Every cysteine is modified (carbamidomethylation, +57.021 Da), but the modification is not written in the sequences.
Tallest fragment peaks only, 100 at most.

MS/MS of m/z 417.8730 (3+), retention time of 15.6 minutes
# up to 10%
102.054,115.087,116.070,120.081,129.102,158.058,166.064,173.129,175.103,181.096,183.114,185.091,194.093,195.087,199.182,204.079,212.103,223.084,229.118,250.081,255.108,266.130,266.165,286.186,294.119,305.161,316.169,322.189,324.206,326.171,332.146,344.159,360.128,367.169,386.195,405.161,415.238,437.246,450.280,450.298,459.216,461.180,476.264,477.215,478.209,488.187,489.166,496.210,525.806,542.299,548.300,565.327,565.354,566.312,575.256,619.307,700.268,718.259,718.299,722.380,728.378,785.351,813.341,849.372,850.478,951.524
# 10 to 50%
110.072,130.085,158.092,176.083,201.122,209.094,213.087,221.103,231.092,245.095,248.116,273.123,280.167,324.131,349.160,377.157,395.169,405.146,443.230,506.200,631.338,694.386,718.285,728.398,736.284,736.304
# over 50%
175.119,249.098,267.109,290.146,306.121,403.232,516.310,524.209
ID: EHGAEPDLLDR
Estimated confidence: 0.90
Mods: none
Elemental formula: C52H82N16O20
Calculated monoisotopic mass: 1250.5891 Da
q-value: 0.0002
Precursor neutral mass: 1250.597 Da
Stretches of unproven order: E1-H2
Fragment assignments: 175.119 (y1); 290.146 (y2); 403.232 (y3); 516.310 (y4); 631.338 (y5); 316.169 (y5++); 728.398 (y6); 267.109 (b2); 324.131 (b3); 395.169 (b4); 524.209 (b5); 736.284 (b7); 849.372 (b8); 158.092 (y1-NH3); 273.123 (y2-NH3); 249.098 (b2-H2O); 306.121 (b3-H2O); 377.157 (b4-H2O); 506.200 (b5-H2O); 718.285 (b7-H2O); 102.054 (a1); 185.091 (internal PD-CO); 195.087 (internal HG); 201.122 (internal DL-CO); 213.087 (internal PD); 229.118 (internal DL); 326.171 (internal PDL); 110.072 (Imm-H)

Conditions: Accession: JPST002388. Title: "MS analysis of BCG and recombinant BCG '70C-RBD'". Protein digestion was performed with trypsin. Mass spectrometer: TripleTOF 5600.